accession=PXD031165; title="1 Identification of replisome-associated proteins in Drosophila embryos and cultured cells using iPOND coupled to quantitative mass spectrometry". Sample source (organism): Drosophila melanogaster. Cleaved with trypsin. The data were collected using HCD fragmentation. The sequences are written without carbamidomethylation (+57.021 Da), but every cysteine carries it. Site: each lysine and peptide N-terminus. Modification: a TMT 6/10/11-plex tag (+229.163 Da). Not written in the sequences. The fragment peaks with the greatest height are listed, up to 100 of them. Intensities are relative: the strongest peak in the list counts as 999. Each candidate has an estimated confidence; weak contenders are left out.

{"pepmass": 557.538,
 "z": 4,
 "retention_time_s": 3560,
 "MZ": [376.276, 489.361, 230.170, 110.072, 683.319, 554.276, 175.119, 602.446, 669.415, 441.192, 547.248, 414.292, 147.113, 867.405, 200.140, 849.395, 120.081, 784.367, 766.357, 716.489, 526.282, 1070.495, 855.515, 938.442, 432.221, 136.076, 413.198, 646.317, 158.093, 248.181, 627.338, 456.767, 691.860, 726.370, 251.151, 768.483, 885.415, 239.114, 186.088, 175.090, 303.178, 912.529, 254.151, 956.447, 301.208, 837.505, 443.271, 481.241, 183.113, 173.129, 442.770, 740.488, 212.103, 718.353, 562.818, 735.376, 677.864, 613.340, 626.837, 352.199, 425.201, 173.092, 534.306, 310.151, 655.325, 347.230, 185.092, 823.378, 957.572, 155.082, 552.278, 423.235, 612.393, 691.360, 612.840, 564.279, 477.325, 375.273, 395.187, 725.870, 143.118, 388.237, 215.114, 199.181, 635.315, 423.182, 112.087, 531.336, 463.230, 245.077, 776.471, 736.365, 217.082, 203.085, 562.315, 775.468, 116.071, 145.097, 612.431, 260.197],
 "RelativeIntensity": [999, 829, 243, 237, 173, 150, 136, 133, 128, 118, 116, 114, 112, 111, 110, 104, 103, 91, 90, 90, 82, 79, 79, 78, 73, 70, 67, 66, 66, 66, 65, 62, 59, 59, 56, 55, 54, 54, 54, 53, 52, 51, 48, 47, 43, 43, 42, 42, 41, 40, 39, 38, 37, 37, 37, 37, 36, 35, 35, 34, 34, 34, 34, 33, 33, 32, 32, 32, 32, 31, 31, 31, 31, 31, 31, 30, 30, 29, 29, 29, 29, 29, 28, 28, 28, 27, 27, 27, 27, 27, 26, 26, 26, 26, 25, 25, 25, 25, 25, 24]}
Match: FRLEHPGGEESLVDEAGR, 99%
PTMs: only the fixed ones | Elemental formula: C93[13C]4H152N27[15N]O32 | Intensity explained: 19% | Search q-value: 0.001 | Order not shown by the fragments: F1-E4, P6-G8, S11-L12, A16-G17
Annotation: 110.072 = imm(H) | 112.087 = imm(R-NH3) | 120.081 = imm(F) | 158.093 = y1-NH3 | 175.119 = y1 | 215.114 = y2-NH3 | 230.170 = intact tag | 303.178 = y3 | 388.237 = b4++ | 432.221 = y4 | 456.767 = b5++ | 547.248 = y5 | 562.315 = b8++ | 626.837 = b9++ | 646.317 = y6 | 691.360 = b10++ | 725.870 = b11-H2O++ | 775.468 = b4 | 912.529 = b5